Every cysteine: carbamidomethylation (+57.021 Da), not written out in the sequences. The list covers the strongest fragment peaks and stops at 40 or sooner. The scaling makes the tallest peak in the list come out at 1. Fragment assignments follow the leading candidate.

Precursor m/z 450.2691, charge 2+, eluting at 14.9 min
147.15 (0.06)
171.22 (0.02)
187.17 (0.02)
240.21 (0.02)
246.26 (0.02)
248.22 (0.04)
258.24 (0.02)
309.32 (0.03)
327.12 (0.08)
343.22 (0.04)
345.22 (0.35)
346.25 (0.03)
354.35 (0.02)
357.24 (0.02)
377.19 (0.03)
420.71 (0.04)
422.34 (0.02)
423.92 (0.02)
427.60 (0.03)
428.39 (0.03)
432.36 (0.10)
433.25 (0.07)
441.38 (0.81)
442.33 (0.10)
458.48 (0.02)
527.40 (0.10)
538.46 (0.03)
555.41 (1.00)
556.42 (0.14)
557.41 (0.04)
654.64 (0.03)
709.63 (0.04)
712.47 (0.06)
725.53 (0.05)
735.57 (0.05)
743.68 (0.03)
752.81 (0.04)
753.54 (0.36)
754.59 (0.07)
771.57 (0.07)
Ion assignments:
y1+: 147.15
y2+: 248.22
b6++ or y3-H2O+: 327.12
b3+: 343.22
y3+: 345.22
parent-H2O++: 441.38
y4+: 458.48
a5+: 527.40
b5+: 555.41
b5+ M+1: 556.42
b7-H2O+: 735.57
b7+: 753.54
b7+ M+1: 754.59
Peptide candidates:
* RGEVLPTK	confident, 99%
Modifications: none
Formula: C39H70N12O12
Theoretical neutral mass: 898.5236 Da
Error: +0.0 ppm
Share of listed intensity explained: 75%
Order not fixed by the main ion series: R1-E3

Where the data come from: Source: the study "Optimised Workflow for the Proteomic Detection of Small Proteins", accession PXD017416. Source organism: Bacillus subtilis subsp. subtilis str. 168. The sample: strain: 168 trp+; material: cells; extract: trypsin digest; method: LTQ Orbitrap Elite, CID. The enzyme used for digestion was trypsin. Ions fragmented via CID. Low-resolution MS/MS; allow 0.5 m/z on fragment masses.